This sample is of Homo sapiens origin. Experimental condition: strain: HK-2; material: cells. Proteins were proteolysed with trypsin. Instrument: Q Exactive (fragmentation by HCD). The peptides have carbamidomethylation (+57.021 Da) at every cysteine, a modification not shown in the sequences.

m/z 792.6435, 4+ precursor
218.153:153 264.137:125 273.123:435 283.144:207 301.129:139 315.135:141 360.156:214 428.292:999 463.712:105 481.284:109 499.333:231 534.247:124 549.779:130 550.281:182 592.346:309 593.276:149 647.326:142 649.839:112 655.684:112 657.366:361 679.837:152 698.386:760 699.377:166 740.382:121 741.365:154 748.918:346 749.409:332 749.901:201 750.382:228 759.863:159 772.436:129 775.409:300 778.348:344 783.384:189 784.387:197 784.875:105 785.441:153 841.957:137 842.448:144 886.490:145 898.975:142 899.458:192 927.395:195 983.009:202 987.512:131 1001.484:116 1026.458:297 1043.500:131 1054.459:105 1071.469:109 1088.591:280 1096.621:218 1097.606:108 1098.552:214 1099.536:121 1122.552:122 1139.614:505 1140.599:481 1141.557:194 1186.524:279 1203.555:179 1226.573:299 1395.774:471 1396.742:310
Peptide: QYVETHGEVCPANWTPDSPTIKPSPAASK (confidence 90%)
Modified residues: only the fixed ones | Calculated mass: 3166.5030 Da | Mass error: +13.2 ppm | Backbone bonds with an ion: 11 of 28 | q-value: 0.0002 | From protein: Thioredoxin-dependent peroxide reductase, mitochondrial (PRDX3, P30048) | Protein's organism: Homo sapiens | Observed mass: 3166.545 Da | Order not shown by the fragments: Q1-V9, P11-A12, P19-I21, P23-K29
What each peak is: y7 (657.37); y8 (785.44); y11 (1096.62); y12 2+ (592.35); y13 2+ (649.84); y14 (1395.77); y14 2+ (698.39); y15 2+ (748.92); y16 2+ (841.96); y17 2+ (898.98); y19 2+ (983.01); y19 3+ (655.68); b9 (1043.50); y15-NH3 2+ (740.38); b8-NH3 (927.40); b8-H2O 2+ (463.71); b9-NH3 (1026.46); a2 (264.14); internal-PAN (283.14)